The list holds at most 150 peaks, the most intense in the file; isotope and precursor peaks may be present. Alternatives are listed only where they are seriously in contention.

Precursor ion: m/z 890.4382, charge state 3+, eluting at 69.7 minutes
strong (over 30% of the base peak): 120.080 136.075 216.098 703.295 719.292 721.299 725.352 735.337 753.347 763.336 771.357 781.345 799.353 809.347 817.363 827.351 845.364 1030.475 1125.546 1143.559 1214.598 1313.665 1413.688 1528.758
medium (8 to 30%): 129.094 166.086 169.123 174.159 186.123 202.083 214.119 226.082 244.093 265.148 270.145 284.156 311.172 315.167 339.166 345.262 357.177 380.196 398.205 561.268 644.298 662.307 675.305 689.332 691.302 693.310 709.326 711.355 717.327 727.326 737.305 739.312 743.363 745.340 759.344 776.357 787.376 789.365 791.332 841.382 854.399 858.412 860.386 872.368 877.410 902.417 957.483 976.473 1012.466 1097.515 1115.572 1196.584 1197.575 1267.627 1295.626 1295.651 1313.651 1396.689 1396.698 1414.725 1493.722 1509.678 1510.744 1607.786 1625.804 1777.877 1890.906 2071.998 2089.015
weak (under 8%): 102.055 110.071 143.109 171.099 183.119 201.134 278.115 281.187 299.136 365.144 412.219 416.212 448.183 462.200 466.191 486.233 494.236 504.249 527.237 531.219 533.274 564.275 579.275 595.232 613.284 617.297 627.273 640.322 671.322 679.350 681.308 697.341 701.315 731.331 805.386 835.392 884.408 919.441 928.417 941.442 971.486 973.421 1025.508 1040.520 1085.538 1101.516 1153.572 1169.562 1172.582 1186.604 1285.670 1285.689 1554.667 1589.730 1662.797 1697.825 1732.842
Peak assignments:
166.086: y1 +F
244.093: b2 +EN
357.177: b3 +L
504.249: b4 +F
902.417: b7 +FNH
1030.475: b8 +Q
1143.559: b9 +L
1214.598: b10 +A
1313.665: b11 +V
1414.725: b12 +T
1528.758: b13 +N
1625.804: b14 +P
2089.015: b18
727.326: y6-NH3
226.082: b2-H2O
339.166: b3-H2O
486.233: b4-H2O
884.408: b7-H2O
1012.466: b8-H2O
1125.546: b9-H2O
1196.584: b10-H2O
1295.651: b11-H2O
1396.698: b12-H2O
1510.744: b13-H2O
1607.786: b14-H2O
2071.998: b18-NH3
102.055: a1
216.098: a2
1186.604: a10
1285.670: a11
311.172: int NPV
315.167: int VTN
365.144: int SNY
398.205: int NPVS
412.219: int VTNP
416.212: int TTNV
466.191: int SNYT
527.237: int FNHQ
561.268: int PVSNY
110.071: Imm-H
120.080: Imm-F
136.075: Imm-Y
Hits:
1. ENLFFNHQLAVTNPVSNYTTNVF | 0.99
PTMs: none; Formula: C122H177N31O37; Calculated mass: 2668.2922 Da; Precursor error: +0.2 ppm; Explained intensity: 33%

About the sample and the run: Proteins were proteolysed with trypsin.